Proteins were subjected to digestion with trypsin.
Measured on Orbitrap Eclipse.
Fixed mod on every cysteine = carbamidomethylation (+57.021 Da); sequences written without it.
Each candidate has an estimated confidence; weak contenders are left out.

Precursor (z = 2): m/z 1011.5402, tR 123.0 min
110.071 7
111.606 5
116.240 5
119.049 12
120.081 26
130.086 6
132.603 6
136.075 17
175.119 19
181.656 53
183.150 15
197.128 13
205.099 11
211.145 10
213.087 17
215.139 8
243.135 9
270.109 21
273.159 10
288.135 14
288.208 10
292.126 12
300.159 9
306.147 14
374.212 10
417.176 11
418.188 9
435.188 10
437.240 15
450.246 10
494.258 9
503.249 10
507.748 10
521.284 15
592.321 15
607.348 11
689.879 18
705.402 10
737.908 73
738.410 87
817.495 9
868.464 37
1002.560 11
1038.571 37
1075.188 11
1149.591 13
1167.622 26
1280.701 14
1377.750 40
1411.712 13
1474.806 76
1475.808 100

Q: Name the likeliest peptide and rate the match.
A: {"FGTELPPLEGIYLAAFAGR": 0.99}

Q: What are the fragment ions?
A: {"y1": 175.119, "y4": 450.246, "y5": 521.284, "y6": 592.321, "y7": 705.402, "y8": 868.464, "y10": 1038.571, "y11": 1167.622, "y12": 1280.701, "y13": 1377.750, "y14": 1474.806, "y14++": 737.908, "b2": 205.099, "b3": 306.147, "b4": 435.188, "y11-H2O": 1149.591, "b3-H2O": 288.135, "b4-H2O": 417.176, "int(LP-CO)": 183.150, "int(LP)": 211.145, "int(EL-CO)": 215.139, "int(EL)": 243.135, "int(LEG)": 300.159, "int(ELPP)": 437.240, "int(PPLEG)": 494.258, "int(PPLEGI)": 607.348, "imm(F)": 120.081, "imm(Y)": 136.075, "y14++ isotope": 738.410, "y14 isotope": 1475.808}

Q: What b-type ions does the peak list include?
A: b2, b3 and b4.

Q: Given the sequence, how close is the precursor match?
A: The theoretical value, m/z 1011.5384, yields a relative error of +1.8 ppm.

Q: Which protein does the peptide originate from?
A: Phenolphthiocerol/phthiocerol polyketide synthase subunit B (ppsB, P9WQE5), residues 1223 to 1241.

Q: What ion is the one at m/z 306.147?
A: Ion: b3. m/z: 306.147. Corresponds to the first 3 residues (FGT), charge 1+.